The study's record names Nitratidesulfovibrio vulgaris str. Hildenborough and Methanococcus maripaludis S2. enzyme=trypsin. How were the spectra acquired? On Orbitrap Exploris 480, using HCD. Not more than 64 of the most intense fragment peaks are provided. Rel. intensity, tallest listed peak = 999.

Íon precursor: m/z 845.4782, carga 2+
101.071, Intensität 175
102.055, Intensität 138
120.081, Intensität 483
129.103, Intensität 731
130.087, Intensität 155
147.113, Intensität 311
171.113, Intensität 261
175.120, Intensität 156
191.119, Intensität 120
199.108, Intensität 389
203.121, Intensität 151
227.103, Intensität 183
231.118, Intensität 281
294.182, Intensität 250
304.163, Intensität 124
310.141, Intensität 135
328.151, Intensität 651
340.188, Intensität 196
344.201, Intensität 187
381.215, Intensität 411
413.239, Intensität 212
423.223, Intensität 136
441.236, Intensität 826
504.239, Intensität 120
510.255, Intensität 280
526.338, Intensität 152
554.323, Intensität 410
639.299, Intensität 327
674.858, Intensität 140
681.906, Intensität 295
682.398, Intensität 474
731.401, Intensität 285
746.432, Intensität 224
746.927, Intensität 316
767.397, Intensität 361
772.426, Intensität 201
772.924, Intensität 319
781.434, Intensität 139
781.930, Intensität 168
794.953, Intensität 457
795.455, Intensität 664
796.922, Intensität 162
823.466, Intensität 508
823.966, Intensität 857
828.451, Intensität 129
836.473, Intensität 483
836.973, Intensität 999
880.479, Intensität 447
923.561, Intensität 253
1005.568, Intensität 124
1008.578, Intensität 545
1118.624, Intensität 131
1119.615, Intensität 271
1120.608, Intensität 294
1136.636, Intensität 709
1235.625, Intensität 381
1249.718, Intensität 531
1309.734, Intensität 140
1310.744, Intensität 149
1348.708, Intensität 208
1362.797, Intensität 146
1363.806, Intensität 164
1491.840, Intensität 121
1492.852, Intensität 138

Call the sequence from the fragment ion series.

Taking the precursor at m/z 845.4782 with its charge of 2+, we get a neutral mass of 1688.942 Da.

y-ion ladder, read starting at the C-terminus, from H2O plus a proton (19.018):
y1 147.113: +128.095 = K
y2 294.182: +147.069 = F
y3 381.215: +87.033 = S
y4 510.255: +129.040 = E
y5 639.299: +129.044 = E
y6 767.397: +128.098 = K
y7 880.479: +113.082 = L/I
y8 1008.578: +128.099 = K
y9 1136.636: +128.058 = Q
y10 1249.718: +113.082 = L/I
y11 1362.797: +113.079 = L/I
y12 1491.840: +129.043 = E
Mass difference, last y ion to MH+: 198.11 = a mass that would fit P + T

b series | from N-terminus | start H+ (1.007):
b2 199.108: +198.101 = a mass that would fit P + T
b3 328.151: +129.043 = E
b4 441.236: +113.085 = L/I
b5 554.323: +113.087 = L/I
b 923.561: +369.238 = residues left unassigned
b 1309.734: +386.173 = residues left unassigned
Spacing between the final b ion and MH+ minus water: 362.20 = residues left unassigned

Putting the steps together: [198.101 Da]ELLQKLKEESFK. This is not a full sequence. L is written for L/I.

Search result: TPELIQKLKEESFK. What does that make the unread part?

TP weighs 198.100, for the gap of 198.101.
Peptide mass: 1688.935 Da (calculated).

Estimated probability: 99%
Fragment assignments:
| m/z | ion |
|---|---|
| 147.113 | y1 |
| 294.182 | y2 |
| 381.215 | y3 |
| 510.255 | y4 |
| 639.299 | y5 |
| 767.397 | y6 |
| 880.479 | y7 |
| 1008.578 | y8 |
| 1136.636 | y9 |
| 1249.718 | y10 |
| 1362.797 | y11 |
| 681.906 | y11++ |
| 1491.840 | y12 |
| 746.432 | y12++ |
| 794.953 | y13++ |
| 199.108 | b2 |
| 328.151 | b3 |
| 441.236 | b4 |
| 554.323 | b5 |
| 923.561 | b8 |
| 526.338 | b9++ |
| 1309.734 | b11 |
| 772.426 | b13++ |
| 129.103 | y1-H2O |
| 130.087 | y1-NH3 |
| 1118.624 | y9-H2O |
| 1119.615 | y9-NH3 |
| 310.141 | b3-H2O |
| 423.223 | b4-H2O |
| 171.113 | a2 |
| 413.239 | a4 |
| 836.473 | parent-H2O++ |
| 836.973 | parent-NH3++ |
| 227.103 | PE internal |
| 340.188 | PEL internal |
| 101.071 | Imm-Q |
| 102.055 | Imm-E |
| 120.081 | Imm-F |
| 746.927 | y12++ iso1 |
| 772.924 | b13++ iso1 |
| 795.455 | y13++ iso1 |
| 1120.608 | y9-NH3 iso1 |
| 1310.744 | b11 iso1 |
| 1363.806 | y11 iso1 |
| 1492.852 | y12 iso1 |